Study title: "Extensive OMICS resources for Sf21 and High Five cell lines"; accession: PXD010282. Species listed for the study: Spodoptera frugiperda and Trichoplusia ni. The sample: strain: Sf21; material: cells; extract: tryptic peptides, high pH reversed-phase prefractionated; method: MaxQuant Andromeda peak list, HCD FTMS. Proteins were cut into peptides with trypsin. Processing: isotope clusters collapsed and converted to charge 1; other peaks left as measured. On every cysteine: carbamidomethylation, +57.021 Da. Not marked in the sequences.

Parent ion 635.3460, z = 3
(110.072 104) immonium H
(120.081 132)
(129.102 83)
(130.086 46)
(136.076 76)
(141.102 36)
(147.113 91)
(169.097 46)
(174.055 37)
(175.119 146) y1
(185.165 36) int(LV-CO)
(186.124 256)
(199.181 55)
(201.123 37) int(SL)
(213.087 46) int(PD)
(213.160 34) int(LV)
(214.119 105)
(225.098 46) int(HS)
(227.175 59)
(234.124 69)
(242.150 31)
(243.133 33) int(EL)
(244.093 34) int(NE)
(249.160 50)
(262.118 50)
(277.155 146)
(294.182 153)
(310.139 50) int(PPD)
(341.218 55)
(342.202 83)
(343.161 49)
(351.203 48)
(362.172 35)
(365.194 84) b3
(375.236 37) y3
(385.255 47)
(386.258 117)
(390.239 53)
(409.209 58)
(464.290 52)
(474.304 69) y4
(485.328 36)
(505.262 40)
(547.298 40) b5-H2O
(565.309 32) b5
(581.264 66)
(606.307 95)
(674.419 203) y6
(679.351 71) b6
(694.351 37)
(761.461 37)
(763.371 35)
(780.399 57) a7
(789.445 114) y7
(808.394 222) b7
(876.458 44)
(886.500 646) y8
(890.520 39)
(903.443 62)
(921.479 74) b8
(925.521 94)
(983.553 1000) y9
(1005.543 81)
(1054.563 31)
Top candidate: VQHSLNELPPDSLVSLR (confidence 99%)
PTMs: none
Precursor mass error: -0.1 ppm
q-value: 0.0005
Order taken from the database: V1-H3, S4-L5, S12-L13, S15-L16